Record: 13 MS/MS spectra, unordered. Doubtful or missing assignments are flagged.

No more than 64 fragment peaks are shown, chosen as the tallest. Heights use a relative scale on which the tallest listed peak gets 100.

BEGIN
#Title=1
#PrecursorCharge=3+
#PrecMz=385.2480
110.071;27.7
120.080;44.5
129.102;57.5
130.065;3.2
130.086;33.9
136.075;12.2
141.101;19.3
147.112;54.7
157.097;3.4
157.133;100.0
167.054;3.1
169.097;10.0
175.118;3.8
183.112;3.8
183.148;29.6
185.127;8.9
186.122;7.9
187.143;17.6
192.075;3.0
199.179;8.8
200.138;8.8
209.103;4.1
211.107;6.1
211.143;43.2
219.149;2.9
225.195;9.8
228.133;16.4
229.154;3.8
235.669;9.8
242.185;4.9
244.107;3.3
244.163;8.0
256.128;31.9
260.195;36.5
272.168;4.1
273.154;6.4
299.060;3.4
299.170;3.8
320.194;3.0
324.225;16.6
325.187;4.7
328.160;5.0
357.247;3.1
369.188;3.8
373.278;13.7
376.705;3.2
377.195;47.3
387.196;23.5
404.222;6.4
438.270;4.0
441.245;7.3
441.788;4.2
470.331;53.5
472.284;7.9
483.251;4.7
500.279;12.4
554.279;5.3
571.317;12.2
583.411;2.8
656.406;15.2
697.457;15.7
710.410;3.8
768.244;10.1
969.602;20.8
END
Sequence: AISK(+57.02)NLPLLK
Probability correct: 90%
Also possible: none found
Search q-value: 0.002
Source protein: 60S ribosomal protein L13 (DASC09_007020, A0AAV5QFH7)
Neutral mass: 1152.722 Da
Marked peaks: [(129.102, "y1-H2O"), (130.086, "y1-NH3"), (147.112, "y1"), (157.133, "a2"), (183.148, "internal-LP-CO"), (185.127, "b2"), (187.143, "y3^2"), (200.138, "internal-NL-CO"), (211.143, "internal-LP"), (228.133, "internal-NL"), (235.669, "y4^2"), (242.185, "y2-H2O"), (244.163, "a3"), (260.195, "y2"), (273.154, "internal-SK(+57.02)"), (324.225, "internal-LPL"), (325.187, "internal-NLP"), (369.188, "internal-SK(+57.02)N-H2O"), (373.278, "y3"), (387.196, "internal-SK(+57.02)N"), (438.270, "internal-NLPL"), (441.788, "y7^2"), (470.331, "y4"), (500.279, "internal-ISK(+57.02)N"), (571.317, "b5"), (583.411, "y5"), (697.457, "y6"), (969.602, "y8")]

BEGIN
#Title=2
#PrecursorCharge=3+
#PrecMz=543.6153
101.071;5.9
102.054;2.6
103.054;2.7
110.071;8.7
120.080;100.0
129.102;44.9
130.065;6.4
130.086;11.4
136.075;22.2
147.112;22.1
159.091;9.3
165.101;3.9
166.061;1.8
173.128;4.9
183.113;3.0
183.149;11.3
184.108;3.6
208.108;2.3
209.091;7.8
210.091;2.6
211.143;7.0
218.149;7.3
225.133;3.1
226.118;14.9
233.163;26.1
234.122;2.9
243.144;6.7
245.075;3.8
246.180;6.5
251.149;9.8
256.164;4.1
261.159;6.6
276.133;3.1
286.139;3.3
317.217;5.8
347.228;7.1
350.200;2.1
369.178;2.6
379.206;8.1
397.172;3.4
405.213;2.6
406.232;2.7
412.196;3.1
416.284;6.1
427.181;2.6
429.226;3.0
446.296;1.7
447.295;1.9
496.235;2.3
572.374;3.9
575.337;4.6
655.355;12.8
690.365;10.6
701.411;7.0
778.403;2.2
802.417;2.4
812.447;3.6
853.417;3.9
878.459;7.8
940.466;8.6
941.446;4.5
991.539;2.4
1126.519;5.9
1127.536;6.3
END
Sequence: none found
Neutral mass: 1627.824 Da

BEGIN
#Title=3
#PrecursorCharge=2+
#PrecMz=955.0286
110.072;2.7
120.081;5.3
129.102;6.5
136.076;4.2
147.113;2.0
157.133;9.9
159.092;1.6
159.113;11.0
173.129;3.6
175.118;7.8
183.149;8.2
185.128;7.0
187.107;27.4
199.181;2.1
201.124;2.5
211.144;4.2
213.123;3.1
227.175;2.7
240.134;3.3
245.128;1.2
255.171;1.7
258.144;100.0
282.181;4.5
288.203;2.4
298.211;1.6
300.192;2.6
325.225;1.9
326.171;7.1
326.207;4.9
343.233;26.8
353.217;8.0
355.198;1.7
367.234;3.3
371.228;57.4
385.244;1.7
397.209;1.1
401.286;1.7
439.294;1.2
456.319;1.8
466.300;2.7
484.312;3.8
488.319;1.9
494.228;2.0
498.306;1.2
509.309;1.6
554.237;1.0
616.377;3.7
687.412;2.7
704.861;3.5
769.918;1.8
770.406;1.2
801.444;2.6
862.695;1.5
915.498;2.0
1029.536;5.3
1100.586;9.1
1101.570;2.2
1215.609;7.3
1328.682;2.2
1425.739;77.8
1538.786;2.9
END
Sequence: SVAIIPLDANNNAQSLVR(+14.02)
Probability correct: 45%
Also possible: none found
Neutral mass: 1908.043 Da
Marked peaks: [(157.133, "internal-AI-CO"), (159.113, "a2"), (173.129, "internal-SL-CO"), (183.149, "internal-IP-CO"), (185.128, "internal-AI"), (187.107, "b2"), (199.181, "internal-II-CO"), (201.124, "internal-SL"), (211.144, "internal-IP"), (227.175, "internal-II"), (240.134, "b3-H2O"), (258.144, "b3"), (282.181, "internal-SLV-H2O"), (288.203, "y2"), (298.211, "internal-AII"), (300.192, "internal-SLV"), (326.171, "internal-PLD"), (343.233, "a4"), (353.217, "b4-H2O"), (371.228, "b4"), (397.209, "internal-PLDA"), (401.286, "y3"), (456.319, "a5"), (466.300, "b5-H2O"), (484.312, "b5"), (488.319, "y4"), (616.377, "y5"), (687.412, "y6"), (704.861, "y13-NH3^2"), (769.918, "y14^2"), (915.498, "y8"), (1029.536, "y9"), (1100.586, "y10"), (1215.609, "y11"), (1328.682, "y12"), (1425.739, "y13")]

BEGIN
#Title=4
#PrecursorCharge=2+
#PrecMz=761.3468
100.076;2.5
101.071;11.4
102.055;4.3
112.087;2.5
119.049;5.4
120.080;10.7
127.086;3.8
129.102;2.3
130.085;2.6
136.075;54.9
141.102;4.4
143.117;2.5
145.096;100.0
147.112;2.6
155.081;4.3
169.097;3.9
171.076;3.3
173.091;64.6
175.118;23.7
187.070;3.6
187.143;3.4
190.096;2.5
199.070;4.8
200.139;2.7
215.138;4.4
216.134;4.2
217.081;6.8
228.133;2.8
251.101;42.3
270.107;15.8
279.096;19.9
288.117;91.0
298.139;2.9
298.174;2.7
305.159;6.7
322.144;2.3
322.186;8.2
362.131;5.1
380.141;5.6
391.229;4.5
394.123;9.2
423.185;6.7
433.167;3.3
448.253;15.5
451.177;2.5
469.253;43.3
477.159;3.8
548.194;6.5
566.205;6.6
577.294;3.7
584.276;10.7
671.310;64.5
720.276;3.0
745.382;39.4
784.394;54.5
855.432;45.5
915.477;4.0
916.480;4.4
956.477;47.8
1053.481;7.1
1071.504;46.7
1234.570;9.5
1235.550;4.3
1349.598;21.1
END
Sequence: TADYDTAISDFFR
Probability correct: 99%
Also possible: none found
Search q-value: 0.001
Source protein: Bifunctional phosphoribosylaminoimidazolecarboxamide formyltransferase/IMP cyclohydrolase (DASC09_018750, A0AAV5QJJ6)
Neutral mass: 1520.679 Da
Termini: one end was not made by the enzyme
Marked peaks: [(112.087, "imm. R-NH3"), (120.080, "imm. F"), (136.075, "imm. Y"), (145.096, "a2"), (155.081, "b2-H2O"), (173.091, "b2"), (175.118, "y1"), (187.070, "internal-AD"), (199.070, "internal-DT-H2O"), (217.081, "internal-DT"), (251.101, "internal-DY-CO"), (270.107, "b3-H2O"), (279.096, "internal-DY"), (288.117, "b3"), (305.159, "y2-NH3"), (322.186, "y2"), (362.131, "internal-YDT-H2O"), (380.141, "internal-YDT"), (394.123, "internal-DYD"), (423.185, "a4"), (433.167, "b4-H2O"), (451.177, "b4"), (469.253, "y3"), (548.194, "b5-H2O"), (566.205, "b5"), (584.276, "y4"), (671.310, "y5"), (720.276, "b7-H2O"), (784.394, "y6"), (855.432, "y7"), (956.477, "y8"), (1071.504, "y9"), (1234.570, "y10"), (1349.598, "y11")]

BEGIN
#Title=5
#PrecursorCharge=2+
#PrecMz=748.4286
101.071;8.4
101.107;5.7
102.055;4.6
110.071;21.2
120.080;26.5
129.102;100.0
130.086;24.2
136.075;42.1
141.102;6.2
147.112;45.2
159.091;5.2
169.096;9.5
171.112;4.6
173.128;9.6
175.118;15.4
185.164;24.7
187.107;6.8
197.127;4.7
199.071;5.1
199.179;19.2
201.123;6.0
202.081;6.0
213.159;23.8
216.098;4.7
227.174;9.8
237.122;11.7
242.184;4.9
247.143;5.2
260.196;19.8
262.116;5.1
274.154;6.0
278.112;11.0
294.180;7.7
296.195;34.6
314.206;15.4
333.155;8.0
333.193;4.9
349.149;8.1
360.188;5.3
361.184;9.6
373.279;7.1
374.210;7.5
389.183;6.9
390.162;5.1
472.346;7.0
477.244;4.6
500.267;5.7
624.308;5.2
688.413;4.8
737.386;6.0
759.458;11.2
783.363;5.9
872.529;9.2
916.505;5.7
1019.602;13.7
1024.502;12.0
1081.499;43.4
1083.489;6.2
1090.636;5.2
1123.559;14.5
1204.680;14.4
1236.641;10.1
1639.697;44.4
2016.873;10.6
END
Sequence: no confident match
Neutral mass: 1494.843 Da

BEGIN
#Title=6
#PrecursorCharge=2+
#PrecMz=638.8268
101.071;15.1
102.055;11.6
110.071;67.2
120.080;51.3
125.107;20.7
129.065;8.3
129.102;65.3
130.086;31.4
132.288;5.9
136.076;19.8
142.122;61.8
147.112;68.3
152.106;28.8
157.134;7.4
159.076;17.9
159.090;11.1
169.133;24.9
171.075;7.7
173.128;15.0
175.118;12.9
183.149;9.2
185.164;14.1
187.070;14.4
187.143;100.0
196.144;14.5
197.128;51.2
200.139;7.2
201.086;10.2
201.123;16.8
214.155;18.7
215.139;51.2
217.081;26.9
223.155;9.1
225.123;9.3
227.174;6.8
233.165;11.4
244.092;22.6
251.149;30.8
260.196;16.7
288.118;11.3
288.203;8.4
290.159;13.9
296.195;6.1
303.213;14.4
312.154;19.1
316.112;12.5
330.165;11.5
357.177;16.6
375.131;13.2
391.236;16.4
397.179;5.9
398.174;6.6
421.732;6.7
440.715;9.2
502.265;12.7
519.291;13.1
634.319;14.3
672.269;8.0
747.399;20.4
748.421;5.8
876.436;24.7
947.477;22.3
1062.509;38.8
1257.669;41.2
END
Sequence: unidentified
Neutral mass: 1275.639 Da

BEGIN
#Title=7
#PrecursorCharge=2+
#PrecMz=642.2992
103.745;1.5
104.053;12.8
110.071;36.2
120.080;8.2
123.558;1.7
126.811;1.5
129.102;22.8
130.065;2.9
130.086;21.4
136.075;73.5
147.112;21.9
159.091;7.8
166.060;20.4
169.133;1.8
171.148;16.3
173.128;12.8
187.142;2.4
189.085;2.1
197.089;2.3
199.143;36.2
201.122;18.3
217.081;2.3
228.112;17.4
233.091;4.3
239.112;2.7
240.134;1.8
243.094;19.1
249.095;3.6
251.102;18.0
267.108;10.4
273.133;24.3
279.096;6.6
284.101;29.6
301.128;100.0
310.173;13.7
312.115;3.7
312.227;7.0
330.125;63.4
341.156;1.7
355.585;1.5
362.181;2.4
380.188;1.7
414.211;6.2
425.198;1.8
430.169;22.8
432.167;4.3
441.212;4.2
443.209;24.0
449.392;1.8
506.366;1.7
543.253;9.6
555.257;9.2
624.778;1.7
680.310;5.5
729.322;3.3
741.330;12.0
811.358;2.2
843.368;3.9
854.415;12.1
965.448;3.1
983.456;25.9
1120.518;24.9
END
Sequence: no confident match
Neutral mass: 1282.584 Da

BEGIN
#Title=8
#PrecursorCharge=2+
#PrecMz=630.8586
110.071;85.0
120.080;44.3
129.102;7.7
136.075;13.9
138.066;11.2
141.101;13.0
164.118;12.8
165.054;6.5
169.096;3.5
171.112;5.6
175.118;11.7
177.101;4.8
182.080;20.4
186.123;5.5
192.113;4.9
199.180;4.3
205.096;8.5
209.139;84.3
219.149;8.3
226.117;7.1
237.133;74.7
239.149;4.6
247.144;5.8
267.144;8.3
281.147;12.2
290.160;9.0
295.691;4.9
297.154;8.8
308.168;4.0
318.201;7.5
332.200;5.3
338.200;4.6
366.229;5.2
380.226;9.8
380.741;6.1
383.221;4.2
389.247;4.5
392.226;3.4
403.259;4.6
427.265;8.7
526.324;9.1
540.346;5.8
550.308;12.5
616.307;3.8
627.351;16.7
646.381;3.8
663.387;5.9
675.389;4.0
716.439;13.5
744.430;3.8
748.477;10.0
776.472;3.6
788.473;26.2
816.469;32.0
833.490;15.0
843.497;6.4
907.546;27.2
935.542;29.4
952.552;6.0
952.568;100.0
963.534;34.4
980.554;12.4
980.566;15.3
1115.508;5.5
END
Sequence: HVAGK(+57.02)ILGFVY
Probability correct: 75%
Also possible: none found
Neutral mass: 1259.703 Da
Marked peaks: [(110.071, "imm. H"), (120.080, "imm. F"), (136.075, "imm. Y"), (171.112, "internal-VA"), (177.101, "internal-GF-CO"), (182.080, "y1"), (205.096, "internal-GF"), (209.139, "a2"), (219.149, "internal-FV-CO"), (237.133, "b2"), (247.144, "internal-FV"), (267.144, "b5-NH3^2"), (281.147, "y2"), (290.160, "b3-H2O"), (308.168, "b3"), (332.200, "b6^2"), (380.226, "b7-NH3^2"), (427.265, "internal-AGK(+57.02)I"), (550.308, "b5"), (663.387, "b6"), (748.477, "a7"), (776.472, "b7"), (816.469, "b8-NH3"), (833.490, "b8"), (952.568, "a9"), (963.534, "b9-NH3"), (980.566, "b9")]

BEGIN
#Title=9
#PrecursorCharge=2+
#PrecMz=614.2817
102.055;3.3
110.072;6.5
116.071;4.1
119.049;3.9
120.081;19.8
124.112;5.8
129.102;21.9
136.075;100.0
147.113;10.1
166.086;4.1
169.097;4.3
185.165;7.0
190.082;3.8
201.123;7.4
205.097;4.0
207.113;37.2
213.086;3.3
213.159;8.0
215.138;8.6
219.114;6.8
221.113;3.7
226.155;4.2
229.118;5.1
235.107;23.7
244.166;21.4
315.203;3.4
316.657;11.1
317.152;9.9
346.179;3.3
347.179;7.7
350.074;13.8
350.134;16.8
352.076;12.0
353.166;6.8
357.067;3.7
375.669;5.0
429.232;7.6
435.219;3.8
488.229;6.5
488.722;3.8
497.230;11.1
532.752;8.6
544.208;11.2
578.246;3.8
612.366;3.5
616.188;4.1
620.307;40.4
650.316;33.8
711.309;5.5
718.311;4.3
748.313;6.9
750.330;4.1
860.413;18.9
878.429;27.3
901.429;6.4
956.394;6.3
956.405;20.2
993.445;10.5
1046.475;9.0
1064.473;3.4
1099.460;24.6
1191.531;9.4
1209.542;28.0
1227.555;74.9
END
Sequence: YADLDPSALPK and a calcium ion in place of two protons (+37.947 Da), position not fixed by the fragments
Probability correct: 90%
Also possible: none found
Source protein: phosphoglycerate mutase (2,3-diphosphoglycerate-dependent) (DASC09_027150, A0AAV5QM16)
Neutral mass: 1226.549 Da
Marked peaks: [(129.102, "y1-H2O"), (136.075, "imm. Y"), (147.113, "y1"), (207.113, "a2"), (226.155, "y2-H2O"), (235.107, "b2"), (244.166, "y2"), (350.134, "b3"), (488.229, "y9-H2O^2"), (488.722, "y9-NH3^2"), (497.230, "y9^2"), (532.752, "y10^2"), (612.366, "y6"), (616.188, "b5"), (748.313, "y7-NH3"), (860.413, "y8-H2O"), (878.429, "y8"), (993.445, "y9"), (1046.475, "y10-H2O"), (1064.473, "y10"), (1227.555, "prec")]

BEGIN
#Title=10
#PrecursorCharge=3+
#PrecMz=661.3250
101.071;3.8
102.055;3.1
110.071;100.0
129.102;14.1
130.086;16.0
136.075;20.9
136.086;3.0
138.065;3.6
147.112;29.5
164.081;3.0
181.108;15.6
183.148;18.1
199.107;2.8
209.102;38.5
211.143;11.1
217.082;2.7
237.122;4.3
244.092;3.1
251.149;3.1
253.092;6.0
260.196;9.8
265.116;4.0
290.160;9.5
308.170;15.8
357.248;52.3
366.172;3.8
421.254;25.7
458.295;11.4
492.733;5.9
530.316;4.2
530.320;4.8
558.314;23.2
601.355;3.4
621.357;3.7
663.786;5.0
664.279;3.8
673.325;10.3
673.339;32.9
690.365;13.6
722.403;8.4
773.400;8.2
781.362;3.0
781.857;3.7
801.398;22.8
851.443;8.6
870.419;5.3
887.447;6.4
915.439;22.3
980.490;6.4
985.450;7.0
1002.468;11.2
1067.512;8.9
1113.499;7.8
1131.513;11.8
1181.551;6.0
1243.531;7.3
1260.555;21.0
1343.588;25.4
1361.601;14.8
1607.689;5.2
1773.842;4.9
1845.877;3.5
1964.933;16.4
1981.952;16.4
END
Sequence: no reliable match
Neutral mass: 1980.953 Da

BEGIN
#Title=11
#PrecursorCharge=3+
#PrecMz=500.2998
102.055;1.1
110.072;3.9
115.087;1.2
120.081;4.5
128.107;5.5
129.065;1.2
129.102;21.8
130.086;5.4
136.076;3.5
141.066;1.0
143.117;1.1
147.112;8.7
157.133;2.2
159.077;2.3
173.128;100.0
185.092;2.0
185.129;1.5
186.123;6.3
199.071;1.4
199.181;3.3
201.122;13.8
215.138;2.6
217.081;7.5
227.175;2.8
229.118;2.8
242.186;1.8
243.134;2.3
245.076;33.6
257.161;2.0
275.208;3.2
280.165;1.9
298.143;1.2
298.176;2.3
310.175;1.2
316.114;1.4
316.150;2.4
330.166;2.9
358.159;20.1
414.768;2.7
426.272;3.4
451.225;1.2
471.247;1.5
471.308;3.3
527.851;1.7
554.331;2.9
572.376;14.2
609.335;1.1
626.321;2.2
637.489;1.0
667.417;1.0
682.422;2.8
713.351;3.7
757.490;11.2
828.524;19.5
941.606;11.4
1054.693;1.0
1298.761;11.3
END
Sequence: SLDEIIASK(+14.02)PGVKK
Probability correct: 75%
Also possible: SLDEIIASKPGVK(+14.02)K (5%)
Source protein: RNA-binding protein (DASC09_031250, A0AAV5QLG8)
Neutral mass: 1497.878 Da
Marked peaks under the best match: [(102.055, "imm. E"), (129.102, "y1-H2O"), (130.086, "y1-NH3"), (141.066, "internal-AS-H2O"), (147.112, "y1"), (157.133, "internal-IA-CO"), (159.077, "internal-AS"), (173.128, "a2"), (185.129, "internal-IA"), (199.181, "internal-II-CO"), (201.122, "b2"), (215.138, "internal-EI-CO"), (217.081, "internal-DE-CO"), (227.175, "internal-II"), (229.118, "internal-LD"), (243.134, "internal-EI"), (245.076, "internal-DE"), (275.208, "y2"), (316.150, "b3"), (358.159, "internal-LDE"), (414.768, "y8^2"), (471.308, "y9^2"), (527.851, "y10^2"), (757.490, "y7"), (828.524, "y8"), (941.606, "y9"), (1054.693, "y10"), (1298.761, "y12")]

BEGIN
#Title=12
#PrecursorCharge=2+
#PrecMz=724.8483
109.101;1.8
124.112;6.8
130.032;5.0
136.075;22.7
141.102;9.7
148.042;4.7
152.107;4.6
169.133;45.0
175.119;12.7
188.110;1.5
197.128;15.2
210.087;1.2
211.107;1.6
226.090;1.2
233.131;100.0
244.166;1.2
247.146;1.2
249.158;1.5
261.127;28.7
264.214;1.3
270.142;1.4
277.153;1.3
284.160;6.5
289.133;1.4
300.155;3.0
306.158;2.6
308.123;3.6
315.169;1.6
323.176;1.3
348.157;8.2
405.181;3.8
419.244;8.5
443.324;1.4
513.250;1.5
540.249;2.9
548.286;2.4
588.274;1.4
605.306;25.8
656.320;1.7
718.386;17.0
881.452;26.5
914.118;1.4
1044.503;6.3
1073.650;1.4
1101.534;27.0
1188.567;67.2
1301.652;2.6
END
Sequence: M(+15.99)ISGYYLGE(+14.02)VMR
Probability correct: 50%
Also possible: none found
Neutral mass: 1447.682 Da
Marked peaks: [(136.075, "imm. Y"), (175.119, "y1"), (197.128, "b2-CH4SO"), (233.131, "a2"), (249.158, "internal-YL-CO"), (261.127, "b2"), (277.153, "internal-YL"), (284.160, "b3-CH4SO"), (289.133, "y2-NH3"), (300.155, "internal-GE(+14.02)V"), (306.158, "y2"), (308.123, "internal-SGY"), (348.157, "b3"), (405.181, "b4"), (548.286, "y4"), (588.274, "y5-NH3"), (605.306, "y5"), (718.386, "y6"), (881.452, "y7"), (1044.503, "y8"), (1101.534, "y9"), (1188.567, "y10"), (1301.652, "y11")]

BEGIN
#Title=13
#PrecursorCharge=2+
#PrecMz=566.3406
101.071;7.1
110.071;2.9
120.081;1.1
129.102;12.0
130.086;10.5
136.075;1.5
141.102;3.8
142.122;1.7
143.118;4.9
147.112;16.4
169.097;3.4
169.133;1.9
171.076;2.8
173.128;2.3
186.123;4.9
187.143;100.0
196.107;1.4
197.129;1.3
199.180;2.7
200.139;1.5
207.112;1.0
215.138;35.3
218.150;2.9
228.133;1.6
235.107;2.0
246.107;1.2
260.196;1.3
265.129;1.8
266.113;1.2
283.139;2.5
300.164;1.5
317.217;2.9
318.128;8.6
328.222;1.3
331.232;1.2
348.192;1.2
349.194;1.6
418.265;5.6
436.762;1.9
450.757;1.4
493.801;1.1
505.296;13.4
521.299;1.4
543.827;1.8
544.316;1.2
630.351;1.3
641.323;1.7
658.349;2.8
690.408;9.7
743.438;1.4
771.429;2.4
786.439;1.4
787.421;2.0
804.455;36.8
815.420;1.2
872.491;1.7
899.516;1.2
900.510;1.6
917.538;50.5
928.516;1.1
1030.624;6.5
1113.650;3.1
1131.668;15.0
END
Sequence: TLINK(+57.02)STGLK
Probability correct: 90%
Also possible: none found
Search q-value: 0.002
Source protein: Small ribosomal subunit protein eS1 (RPS1, A0AAV5QIK4)
Neutral mass: 1130.667 Da
Marked peaks: [(129.102, "y1-H2O"), (130.086, "y1-NH3"), (147.112, "y1"), (187.143, "a2"), (197.129, "b2-H2O"), (200.139, "internal-IN-CO"), (215.138, "b2"), (228.133, "internal-IN"), (246.107, "internal-STG"), (260.196, "y2"), (300.164, "internal-NK(+57.02)"), (317.217, "y3"), (328.222, "b3"), (349.194, "b6-NH3^2"), (418.265, "y4"), (450.757, "y8-NH3^2"), (505.296, "y5"), (690.408, "y6"), (786.439, "y7-H2O"), (787.421, "y7-NH3"), (804.455, "y7"), (900.510, "y8-NH3"), (917.538, "y8"), (1030.624, "y9"), (1131.668, "prec")]

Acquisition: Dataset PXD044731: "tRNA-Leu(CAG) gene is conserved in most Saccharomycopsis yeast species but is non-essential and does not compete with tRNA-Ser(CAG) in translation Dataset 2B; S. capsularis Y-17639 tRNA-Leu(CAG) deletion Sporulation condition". organism=Saccharomycopsis capsularis. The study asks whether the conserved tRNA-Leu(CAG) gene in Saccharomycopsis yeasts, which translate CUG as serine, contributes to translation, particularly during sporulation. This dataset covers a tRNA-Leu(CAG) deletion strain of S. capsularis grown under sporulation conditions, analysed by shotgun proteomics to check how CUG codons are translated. Protease for the digest: trypsin. Run on Q Exactive. Fragment m/z values are singly charged equivalents where a charge could be assigned, and as recorded otherwise.